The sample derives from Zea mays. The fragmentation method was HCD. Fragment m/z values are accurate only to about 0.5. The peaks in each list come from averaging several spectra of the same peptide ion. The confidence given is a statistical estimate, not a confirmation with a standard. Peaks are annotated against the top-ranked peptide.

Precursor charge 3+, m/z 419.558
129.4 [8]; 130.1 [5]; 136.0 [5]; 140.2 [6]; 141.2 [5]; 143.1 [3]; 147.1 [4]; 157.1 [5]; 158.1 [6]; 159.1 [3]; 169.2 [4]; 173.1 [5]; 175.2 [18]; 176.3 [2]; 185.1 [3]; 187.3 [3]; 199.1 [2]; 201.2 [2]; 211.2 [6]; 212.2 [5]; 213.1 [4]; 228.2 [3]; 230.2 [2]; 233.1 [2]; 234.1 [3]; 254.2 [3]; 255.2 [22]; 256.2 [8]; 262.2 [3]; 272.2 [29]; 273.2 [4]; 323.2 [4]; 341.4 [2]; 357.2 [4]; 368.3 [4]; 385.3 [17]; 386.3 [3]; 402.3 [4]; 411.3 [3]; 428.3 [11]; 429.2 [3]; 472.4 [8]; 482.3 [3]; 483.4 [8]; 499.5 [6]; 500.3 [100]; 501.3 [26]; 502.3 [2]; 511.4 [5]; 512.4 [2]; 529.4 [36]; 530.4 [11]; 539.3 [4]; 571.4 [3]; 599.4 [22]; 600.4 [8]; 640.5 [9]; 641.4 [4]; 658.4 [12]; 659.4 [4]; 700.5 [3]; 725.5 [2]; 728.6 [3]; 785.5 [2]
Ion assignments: 175.2 [y1 +R], 272.2 [y2 +P], 472.4 [y4 +SL], 529.4 [y5 +G], 658.4 [y6 +E], 500.3 [b4], 599.4 [b5 +V], 785.5 [b7 +EG], 157.1 [y1-H2O], 158.1 [y1-NH3], 254.2 [y2-H2O], 255.2 [y2-NH3], 482.3 [b4-H2O], 483.4 [b4-NH3], 228.2 [a2], 385.3 [y3 or b3], 530.4 [y5 isotope], 600.4 [b5 isotope], 659.4 [y6 isotope]
Sequence: RVEDVEGSLPR (prob. 99%)
Modifications: none; Elemental formula: C52H89N17O19; Theoretical neutral mass: 1255.6521 Da; Matched intensity: 61%; Order not shown by the fragments: R1-D4, S8-L9